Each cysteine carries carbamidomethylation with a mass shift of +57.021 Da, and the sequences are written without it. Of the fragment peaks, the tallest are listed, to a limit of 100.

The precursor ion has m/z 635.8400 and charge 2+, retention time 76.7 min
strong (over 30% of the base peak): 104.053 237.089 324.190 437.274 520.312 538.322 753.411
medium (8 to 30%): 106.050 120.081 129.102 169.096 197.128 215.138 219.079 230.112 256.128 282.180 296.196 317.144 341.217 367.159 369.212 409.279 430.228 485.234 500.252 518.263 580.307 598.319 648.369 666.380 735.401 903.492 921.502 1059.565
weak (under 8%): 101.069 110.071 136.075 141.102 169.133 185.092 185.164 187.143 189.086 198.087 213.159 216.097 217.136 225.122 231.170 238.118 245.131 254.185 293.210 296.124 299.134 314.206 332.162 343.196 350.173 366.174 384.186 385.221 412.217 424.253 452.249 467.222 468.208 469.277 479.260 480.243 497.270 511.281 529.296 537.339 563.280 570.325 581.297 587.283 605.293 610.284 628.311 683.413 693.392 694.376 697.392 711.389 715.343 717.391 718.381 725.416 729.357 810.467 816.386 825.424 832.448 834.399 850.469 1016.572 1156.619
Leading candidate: (pyro)-QIVLTQSPAIMS [near certain]
Precursor error: +1.2 ppm
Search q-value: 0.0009
Peak identities: y1 +S at 106.050; y2 +M at 237.089; y3 +I at 350.173; y5 +PA at 518.263; y6 +S at 605.293; y8 +TQ at 834.399; b2 +(pyro)-QI at 225.122; b3 +V at 324.190; b4 +L at 437.274; b5 +T at 538.322; b6 +Q at 666.380; b7 +S at 753.411; b8 +P at 850.469; b9 +A at 921.502; y2-18 at 219.079; y3-18 at 332.162; y5-18 at 500.252; y6-18 at 587.283; y7-18 at 715.343; y8-18 at 816.386; b5-18 at 520.312; b6-18 at 648.369; b7-18 at 735.401; b8-18 at 832.448; b9-18 at 903.492; b10-18 at 1016.572; a2 at 197.128; a3 at 296.196; a4 at 409.279; a7 at 725.416; int(PA-28) at 141.102; int(PA) at 169.096; int(SP) at 185.092; int(IV-28) at 185.164; int(LT-28) at 187.143; int(QS-18) at 198.087; int(IV) at 213.159; int(LT) at 215.138; int(QS) at 216.097; int(IM-28) at 217.136; int(TQ) at 230.112; int(SPA-18) at 238.118; int(IM) at 245.131; int(SPA) at 256.128; int(PAI) at 282.180; int(TQS-18) at 299.134; int(VLT) at 314.206; int(TQS) at 317.144; int(LTQ) at 343.196; int(SPAI) at 369.212; int(QSPA) at 384.186; int(LTQS) at 430.228; imm Q at 101.069; imm M at 104.053

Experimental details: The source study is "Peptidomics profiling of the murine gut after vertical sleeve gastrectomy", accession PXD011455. Sample origin: Mus musculus. Conditions of this sample: extract: 80% acetonitrile supernatant, HLB solid phase extraction, reduced and alkylated peptides. No digest: the peptides were measured without adding a protease. Spectra were acquired on Q Exactive.